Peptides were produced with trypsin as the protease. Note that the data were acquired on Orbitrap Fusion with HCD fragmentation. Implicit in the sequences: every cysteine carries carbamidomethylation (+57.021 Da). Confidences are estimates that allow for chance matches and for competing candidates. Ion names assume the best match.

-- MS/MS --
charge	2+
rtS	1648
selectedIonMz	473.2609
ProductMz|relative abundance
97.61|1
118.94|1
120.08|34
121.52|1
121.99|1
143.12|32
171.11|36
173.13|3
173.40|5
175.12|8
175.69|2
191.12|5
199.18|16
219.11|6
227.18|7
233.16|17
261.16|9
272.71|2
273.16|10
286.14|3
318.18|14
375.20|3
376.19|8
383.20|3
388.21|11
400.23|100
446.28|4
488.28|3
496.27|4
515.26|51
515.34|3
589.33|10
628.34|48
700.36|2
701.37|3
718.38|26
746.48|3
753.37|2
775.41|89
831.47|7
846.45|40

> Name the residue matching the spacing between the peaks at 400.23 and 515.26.
gap=115.03; residue=aspartate (D); residue mass=115.03

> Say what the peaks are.
m/z 400.23: y(3)
m/z 775.41: y(6)
m/z 515.26: y(4)
m/z 628.34: y(5)
m/z 846.45: y(7)
m/z 171.11: b(2)
m/z 120.08: imm F
m/z 143.12: a(2)
m/z 233.16: int FL-CO
m/z 318.18: b(3)
m/z 388.21: y(6)^2
m/z 261.16: int FL
m/z 376.19: int FLD
m/z 175.12: y(1)
m/z 219.11: int AF
m/z 191.12: int AF-CO
m/z 383.20: y(3)-NH3

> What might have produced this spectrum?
{"VAFLDPQR": 0.99}

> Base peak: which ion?
m/z 400.23 is y(3): the last 3 residues (PQR), charge 1+.

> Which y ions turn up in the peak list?
y1, y3, y4, y5, y6 and y7.

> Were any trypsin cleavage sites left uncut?
No.

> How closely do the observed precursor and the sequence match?
Referenced to the computed m/z of 473.2613, the error is -0.8 ppm.